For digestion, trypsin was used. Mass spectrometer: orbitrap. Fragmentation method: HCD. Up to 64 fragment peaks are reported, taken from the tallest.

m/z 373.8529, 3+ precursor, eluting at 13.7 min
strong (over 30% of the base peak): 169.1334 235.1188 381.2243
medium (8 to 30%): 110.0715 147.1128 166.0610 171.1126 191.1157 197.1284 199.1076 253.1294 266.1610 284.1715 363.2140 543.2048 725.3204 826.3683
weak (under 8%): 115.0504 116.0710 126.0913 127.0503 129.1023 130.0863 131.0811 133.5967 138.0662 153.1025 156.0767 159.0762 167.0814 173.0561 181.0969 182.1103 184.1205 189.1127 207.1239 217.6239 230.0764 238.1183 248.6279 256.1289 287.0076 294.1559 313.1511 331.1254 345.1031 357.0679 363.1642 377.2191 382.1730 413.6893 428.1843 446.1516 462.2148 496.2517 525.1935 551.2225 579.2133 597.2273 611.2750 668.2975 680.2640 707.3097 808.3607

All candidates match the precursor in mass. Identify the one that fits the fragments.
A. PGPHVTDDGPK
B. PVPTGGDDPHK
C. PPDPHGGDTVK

Result: B, PVPTGGDDPHK. Matches among the b and y ions: 1 for A, 14 for B and 1 for C.

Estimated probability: 0.99
Interpreted peaks: 110.0715 immonium H | 115.0504 int(GG) | 129.1023 y1-H2O | 130.0863 y1-NH3 | 131.0811 int(TG-CO) | 147.1128 y1 | 159.0762 int(TG) | 169.1334 a2 | 171.1126 int(PT-CO) | 173.0561 int(GD) | 181.0969 int(PT-H2O) | 191.1157 y3²⁺ | 197.1284 b2 | 199.1076 int(PT) | 207.1239 int(PH-CO) | 230.0764 int(GGD) | 235.1188 int(PH) | 238.1183 int(PTG-H2O) | 248.6279 y4²⁺ | 256.1289 int(PTG) | 266.1610 y2-H2O | 284.1715 y2 | 313.1511 int(PTGG) | 331.1254 int(TGGD) | 345.1031 int(GGDD) | 363.1642 y7²⁺ | 363.2140 y3-H2O | 377.2191 b4-H2O | 381.2243 y3 | 413.6893 y8²⁺ | 462.2148 y9²⁺ | 496.2517 y4 | 543.2048 int(PTGGDD) | 611.2750 y5 | 668.2975 y6 | 707.3097 y7-H2O | 725.3204 y7 | 808.3607 y8-H2O | 826.3683 y8